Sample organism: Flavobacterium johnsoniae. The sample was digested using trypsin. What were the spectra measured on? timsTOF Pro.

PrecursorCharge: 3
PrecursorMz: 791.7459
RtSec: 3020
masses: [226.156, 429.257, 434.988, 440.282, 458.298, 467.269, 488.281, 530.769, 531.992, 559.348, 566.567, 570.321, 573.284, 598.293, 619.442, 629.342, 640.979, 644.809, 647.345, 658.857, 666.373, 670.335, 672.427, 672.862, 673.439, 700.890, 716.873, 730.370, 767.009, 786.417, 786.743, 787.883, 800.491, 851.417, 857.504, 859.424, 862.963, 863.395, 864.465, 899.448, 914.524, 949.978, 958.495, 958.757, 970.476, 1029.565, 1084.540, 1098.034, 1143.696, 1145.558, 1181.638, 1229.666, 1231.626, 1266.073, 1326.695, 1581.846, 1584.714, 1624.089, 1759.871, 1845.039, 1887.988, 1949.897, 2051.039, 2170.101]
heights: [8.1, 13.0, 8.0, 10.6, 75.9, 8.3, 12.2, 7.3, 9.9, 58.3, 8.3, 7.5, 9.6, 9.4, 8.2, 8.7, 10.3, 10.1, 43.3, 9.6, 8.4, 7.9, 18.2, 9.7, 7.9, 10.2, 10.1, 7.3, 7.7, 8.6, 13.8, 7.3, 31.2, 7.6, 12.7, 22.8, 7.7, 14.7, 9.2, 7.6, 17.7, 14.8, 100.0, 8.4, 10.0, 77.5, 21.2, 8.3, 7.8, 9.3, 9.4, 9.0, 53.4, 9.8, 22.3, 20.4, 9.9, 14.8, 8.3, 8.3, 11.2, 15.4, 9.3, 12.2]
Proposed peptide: RFELTPDVWSIDGGQLTPTLK 0.90
Theoretical neutral mass: 2372.2376 Da
Precursor error: -9.2 ppm
Explained intensity: 59%
Bonds covered: 12 of 20
Stretches of unproven order: R1-T5, P6-D7, P18-K21
Assignments:
y4	458.298
y5	559.348
y6	672.427
y7	800.491
y8	857.504
y8(2+)	429.257
y9	914.524
y10	1029.565
y12	1229.666
b5	647.345
b7	859.424
b8	958.495
b10	1231.626
b11(2+)	672.862
b12(2+)	730.370
b15(2+)	851.417
y4-18	440.282
b5-18	629.342
b11-18	1326.695
b16-17(2+)	899.448
b17-17(2+)	949.978